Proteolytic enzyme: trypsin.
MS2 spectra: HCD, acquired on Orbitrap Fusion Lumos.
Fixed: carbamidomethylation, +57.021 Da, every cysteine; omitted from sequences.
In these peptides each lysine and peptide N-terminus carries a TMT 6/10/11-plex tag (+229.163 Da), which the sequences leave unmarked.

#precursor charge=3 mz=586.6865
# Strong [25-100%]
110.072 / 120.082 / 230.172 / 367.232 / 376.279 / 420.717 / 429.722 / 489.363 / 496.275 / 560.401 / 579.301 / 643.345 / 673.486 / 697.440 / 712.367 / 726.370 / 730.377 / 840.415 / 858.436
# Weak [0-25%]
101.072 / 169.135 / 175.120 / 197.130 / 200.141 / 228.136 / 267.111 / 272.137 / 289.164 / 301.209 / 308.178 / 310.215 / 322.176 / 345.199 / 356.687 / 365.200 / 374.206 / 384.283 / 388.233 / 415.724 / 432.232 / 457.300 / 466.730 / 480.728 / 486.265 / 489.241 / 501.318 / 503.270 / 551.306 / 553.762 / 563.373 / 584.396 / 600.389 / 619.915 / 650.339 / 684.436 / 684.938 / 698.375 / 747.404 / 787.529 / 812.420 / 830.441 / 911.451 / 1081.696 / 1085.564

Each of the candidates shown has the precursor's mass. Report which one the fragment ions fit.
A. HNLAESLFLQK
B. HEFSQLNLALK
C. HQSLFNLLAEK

The answer is B. Ion types: b and y; matched: 2 for A, 14 for B and 2 for C.

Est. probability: 0.99
Peaks accounted for: {"101.072": "immonium Q", "110.072": "immonium H", "120.082": "immonium F", "200.141": "int LN-CO", "228.136": "int LN", "230.172": "cleaved tag", "322.176": "b3^2", "356.687": "b4-H2O^2", "367.232": "b1", "376.279": "y1", "420.717": "b5-H2O^2", "429.722": "b5^2", "486.265": "b6^2", "489.363": "y2", "496.275": "b2", "560.401": "y3", "643.345": "b3", "673.486": "y4", "712.367": "b4-H2O", "730.377": "b4", "787.529": "y5", "830.441": "a5", "858.436": "b5", "1085.564": "b7"}